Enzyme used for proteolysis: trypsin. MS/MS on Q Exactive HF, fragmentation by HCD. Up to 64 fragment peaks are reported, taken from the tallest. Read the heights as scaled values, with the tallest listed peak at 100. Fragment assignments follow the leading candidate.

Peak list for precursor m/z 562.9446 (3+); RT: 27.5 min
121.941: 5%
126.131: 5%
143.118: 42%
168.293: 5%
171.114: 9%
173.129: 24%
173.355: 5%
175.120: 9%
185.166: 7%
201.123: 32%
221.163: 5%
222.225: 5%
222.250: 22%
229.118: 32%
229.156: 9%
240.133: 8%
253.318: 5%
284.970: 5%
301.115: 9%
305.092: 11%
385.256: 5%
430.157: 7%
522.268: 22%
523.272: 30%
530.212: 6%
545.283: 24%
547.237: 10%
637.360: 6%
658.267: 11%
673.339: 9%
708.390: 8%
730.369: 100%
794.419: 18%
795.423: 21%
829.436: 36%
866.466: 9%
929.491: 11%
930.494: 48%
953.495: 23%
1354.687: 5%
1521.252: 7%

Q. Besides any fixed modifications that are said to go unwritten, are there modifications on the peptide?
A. Yep: carbamidomethylation on C12.

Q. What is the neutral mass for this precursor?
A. That works out to 1685.812 Da: (m/z − 1.00728) × 3.

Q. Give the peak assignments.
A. y2 +PL = 229.156, y3 +R = 385.256, y4 +C[+57.0215] = 545.283, y5 +Q = 673.339, y6 +G = 730.369, y7 +V = 829.436, y8 +T = 930.494, b2 +VE = 229.118, b5 +EGD = 530.212, b6 +Q = 658.267, a2 = 201.123, int GDQ = 301.115, int EGDQ = 430.157

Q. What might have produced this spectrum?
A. VEEGDQVTVGQC[+57.0215]RPL
Posterior probability: 99%

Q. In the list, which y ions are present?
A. y2, y3, y4, y5, y6, y7 and y8.

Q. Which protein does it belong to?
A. Small ribosomal subunit protein uS17 N-terminal domain-containing protein (SMACR_02834, A0A8S8ZVD6), residues 122 to 136.